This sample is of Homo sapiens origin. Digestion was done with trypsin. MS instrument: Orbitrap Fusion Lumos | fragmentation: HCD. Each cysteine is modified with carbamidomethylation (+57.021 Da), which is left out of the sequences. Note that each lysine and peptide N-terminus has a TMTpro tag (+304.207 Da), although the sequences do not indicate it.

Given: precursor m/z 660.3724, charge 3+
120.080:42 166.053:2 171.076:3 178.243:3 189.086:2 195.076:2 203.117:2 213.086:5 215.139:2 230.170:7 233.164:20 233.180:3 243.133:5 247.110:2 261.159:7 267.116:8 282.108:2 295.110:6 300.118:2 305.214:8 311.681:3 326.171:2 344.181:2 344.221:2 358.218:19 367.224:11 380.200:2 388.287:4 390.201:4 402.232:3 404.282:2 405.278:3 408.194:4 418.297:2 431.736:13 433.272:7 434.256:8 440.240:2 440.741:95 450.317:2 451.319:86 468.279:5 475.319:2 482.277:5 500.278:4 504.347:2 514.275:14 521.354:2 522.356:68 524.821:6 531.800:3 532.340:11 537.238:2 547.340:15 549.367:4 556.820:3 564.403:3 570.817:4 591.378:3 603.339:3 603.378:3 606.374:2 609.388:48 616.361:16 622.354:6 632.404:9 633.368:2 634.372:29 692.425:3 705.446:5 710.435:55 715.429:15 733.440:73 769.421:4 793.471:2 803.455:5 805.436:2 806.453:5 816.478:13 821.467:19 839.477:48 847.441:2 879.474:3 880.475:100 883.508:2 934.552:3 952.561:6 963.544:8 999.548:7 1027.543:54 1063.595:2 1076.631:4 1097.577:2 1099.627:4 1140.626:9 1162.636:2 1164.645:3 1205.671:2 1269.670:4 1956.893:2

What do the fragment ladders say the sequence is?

With m/z 660.3724 and charge 3+, the precursor has a neutral mass of 1978.095 Da.

y ladder, starting at 19.018 for water plus a proton, read from the C-terminus:
y1 451.319: +432.301 = K(+304.21)
y2 522.356: +71.037 = A
y3 609.388: +87.032 = S
y4 710.435: +101.047 = T
y5 839.477: +129.042 = E
y6 952.561: +113.084 = L/I
y7 1099.627: +147.066 = F
From the end of the y ladder to the whole peptide (MH+): 879.48 = a gap, left open

b ladder (N-terminus first), start = proton (1.007):
b1 434.256: +433.249 = E with the terminal +304.21
b2 547.340: +113.084 = L/I
b3 634.372: +87.032 = S
b4 733.440: +99.068 = V
b5 880.475: +147.035 = M(+15.99)
b6 1027.543: +147.068 = F
b7 1140.626: +113.083 = L/I
b8 1269.670: +129.044 = E

We match the spectrum to ELSVM[+15.9949]FIETSAK, calculated mass 1978.094 Da. The masses do not tell L from I, so that choice is not read from the ladders.

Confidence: very strong, 99%
Ions assigned: 880.475 b5; 451.319 y1; 733.440 b4; 522.356 y2; 710.435 y4; 1027.543 b6; 609.388 y3; 839.477 y5; 120.080 F immonium; 634.372 b3; 233.164 internal FI-CO; 821.467 y5-H2O; 616.361 b3-H2O; 547.340 b2; 715.429 b4-H2O; 816.478 b5-CH4SO; 1140.626 b7; 963.544 b6-CH4SO; 267.116 internal M[+15.9949]F-CO; 434.256 b1; 305.214 intact tag; 261.159 internal FI; 999.548 a6; 952.561 y6; 295.110 internal M[+15.9949]F; 243.133 internal IE; 705.446 a4; 390.201 internal FIE; 408.194 internal M[+15.9949]FI; 1269.670 b8; 1099.627 y7; 1076.631 b7-CH4SO; 692.425 y4-H2O; 591.378 y3-H2O; 171.076 internal TS-H2O; 934.552 y6-H2O; 537.238 internal M[+15.9949]FIE; 215.139 internal IE-CO; 1205.671 b8-CH4SO; 504.347 y2-H2O; 247.110 internal VM[+15.9949]; 189.086 internal TS; 606.374 a3; 344.181 internal IET; 326.171 internal IET-H2O